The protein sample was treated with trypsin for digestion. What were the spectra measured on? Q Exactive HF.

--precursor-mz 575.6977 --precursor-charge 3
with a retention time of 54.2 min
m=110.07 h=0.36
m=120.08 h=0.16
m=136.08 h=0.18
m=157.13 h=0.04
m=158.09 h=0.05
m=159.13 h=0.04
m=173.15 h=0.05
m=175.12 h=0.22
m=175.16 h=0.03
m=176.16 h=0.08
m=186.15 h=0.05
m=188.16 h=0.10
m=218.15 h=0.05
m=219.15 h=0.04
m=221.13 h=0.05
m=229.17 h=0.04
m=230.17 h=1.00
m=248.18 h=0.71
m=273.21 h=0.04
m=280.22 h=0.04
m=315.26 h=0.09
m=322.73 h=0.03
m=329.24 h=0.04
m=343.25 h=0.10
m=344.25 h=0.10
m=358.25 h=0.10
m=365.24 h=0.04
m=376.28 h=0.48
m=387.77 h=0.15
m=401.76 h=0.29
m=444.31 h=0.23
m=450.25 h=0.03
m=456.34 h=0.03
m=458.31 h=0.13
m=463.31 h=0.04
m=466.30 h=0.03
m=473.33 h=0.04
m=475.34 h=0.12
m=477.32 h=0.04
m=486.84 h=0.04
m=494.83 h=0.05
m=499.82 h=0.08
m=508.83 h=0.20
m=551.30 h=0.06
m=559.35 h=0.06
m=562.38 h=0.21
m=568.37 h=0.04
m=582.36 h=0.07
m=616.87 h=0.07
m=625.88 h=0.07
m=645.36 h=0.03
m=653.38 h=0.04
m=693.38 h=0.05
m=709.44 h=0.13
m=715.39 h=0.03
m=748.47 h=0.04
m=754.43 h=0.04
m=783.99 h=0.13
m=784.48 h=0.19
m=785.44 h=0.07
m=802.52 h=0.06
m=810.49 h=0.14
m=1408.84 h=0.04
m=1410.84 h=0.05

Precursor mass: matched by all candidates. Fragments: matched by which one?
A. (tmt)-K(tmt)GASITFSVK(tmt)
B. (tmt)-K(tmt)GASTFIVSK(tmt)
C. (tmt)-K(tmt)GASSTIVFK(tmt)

The peptide is (tmt)-K(tmt)GASITFSVK(tmt) (A). Matched ions (b and y): 13 for A, 8 for B and 5 for C.

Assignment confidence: 99%
Fragment ions:
ion	m/z
imm. F	120.08
intact tag	230.17
b2++	322.73
b3++	358.25
y1	376.28
b4++	401.76
b5++	458.31
y2	475.34
b6-H2O++	499.82
b6++	508.83
y3	562.38
b7++	582.36
b8-H2O++	616.87
b8++	625.88
y4	709.44
b4	802.52
y5	810.49